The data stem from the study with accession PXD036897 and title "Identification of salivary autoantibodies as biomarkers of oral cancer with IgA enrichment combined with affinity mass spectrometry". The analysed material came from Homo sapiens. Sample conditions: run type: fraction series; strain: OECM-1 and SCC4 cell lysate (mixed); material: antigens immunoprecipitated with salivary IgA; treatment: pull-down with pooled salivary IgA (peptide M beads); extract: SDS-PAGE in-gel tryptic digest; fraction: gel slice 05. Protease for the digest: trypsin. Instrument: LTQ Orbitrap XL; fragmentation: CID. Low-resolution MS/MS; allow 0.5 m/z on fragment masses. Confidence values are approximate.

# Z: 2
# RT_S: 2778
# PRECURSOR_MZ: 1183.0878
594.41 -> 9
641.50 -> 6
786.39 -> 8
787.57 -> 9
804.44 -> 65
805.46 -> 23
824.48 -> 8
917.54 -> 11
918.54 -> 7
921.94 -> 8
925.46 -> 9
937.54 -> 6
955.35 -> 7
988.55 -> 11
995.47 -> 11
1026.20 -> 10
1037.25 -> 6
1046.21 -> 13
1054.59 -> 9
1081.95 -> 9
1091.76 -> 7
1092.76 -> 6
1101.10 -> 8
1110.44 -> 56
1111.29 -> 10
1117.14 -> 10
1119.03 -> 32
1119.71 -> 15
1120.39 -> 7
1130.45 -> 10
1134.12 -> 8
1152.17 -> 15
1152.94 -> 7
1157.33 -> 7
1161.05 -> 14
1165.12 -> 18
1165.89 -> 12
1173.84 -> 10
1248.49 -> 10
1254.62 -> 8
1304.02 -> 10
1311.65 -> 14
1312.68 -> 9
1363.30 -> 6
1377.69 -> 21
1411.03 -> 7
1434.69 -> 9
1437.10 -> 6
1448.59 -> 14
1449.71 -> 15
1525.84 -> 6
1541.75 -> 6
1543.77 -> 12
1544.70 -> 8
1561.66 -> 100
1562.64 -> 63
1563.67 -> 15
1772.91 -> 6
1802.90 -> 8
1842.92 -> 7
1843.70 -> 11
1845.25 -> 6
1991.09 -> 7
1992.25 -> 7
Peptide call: KGETFSC[+71.0371]MVGHEALPLAFTQK
Est. probability: 0.70
Assigned peaks: b14 = 1561.66, y7 = 804.44, b14 13C = 1562.64, b20++ or y20-H2O++ = 1110.44, y20++ = 1119.03, y7 13C = 805.46, b12 = 1377.69, b13 13C = 1449.71, y12 = 1311.65, b13 = 1448.59, b19++ = 1046.21, b14-H2O = 1543.77, y8 = 917.54, b18++ = 995.47, y9 = 988.55, y18++ = 1026.20, b11 = 1248.49, precursor-H2O++ = 1173.84, b9 = 1054.59, y12 13C = 1312.68, y5 = 594.41, b17++ = 921.94, y7-H2O = 786.39, y16 = 1802.90, y11 = 1254.62, b7 = 824.48, b8 = 955.35, b17 = 1842.92, y8 13C = 918.54, y14 = 1541.75